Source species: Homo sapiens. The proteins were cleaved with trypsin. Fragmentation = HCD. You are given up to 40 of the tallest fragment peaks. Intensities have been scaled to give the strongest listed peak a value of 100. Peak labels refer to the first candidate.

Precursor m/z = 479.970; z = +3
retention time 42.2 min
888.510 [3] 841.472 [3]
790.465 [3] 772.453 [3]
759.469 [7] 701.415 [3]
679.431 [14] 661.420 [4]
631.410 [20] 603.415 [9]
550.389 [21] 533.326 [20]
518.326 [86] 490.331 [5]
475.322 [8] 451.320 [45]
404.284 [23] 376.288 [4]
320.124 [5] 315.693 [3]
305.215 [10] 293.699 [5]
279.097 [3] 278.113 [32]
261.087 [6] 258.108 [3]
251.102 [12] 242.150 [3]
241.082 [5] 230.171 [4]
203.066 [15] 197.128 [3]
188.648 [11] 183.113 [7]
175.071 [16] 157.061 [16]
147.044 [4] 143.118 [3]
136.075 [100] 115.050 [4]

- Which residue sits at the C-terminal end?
  Lysine (K)

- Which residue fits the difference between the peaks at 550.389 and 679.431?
  With a residue mass of 129.043, glutamate (E) matches the gap of 129.042.

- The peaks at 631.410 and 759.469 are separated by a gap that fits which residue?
  Delta = 128.059; match: glutamine (Q) (residue mass 128.059).

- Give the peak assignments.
  451.320: y1 +K[TMTpro]
550.389: y2 +V
679.431: y3 +E
404.284: b1 +[TMTpro]-V
518.326: b2 +N
631.410: b3 +L
759.469: b4 +Q
888.510: b5 +E
661.420: y3-H2O
790.465: y4-NH3
376.288: a1
490.331: a2
603.415: a3
242.150: int(LQ)
258.108: int(QE)
305.215: cleaved tag

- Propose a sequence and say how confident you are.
  [TMTpro]-VNLQEVK[TMTpro] (0.99)

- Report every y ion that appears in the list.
  y1, y2 and y3.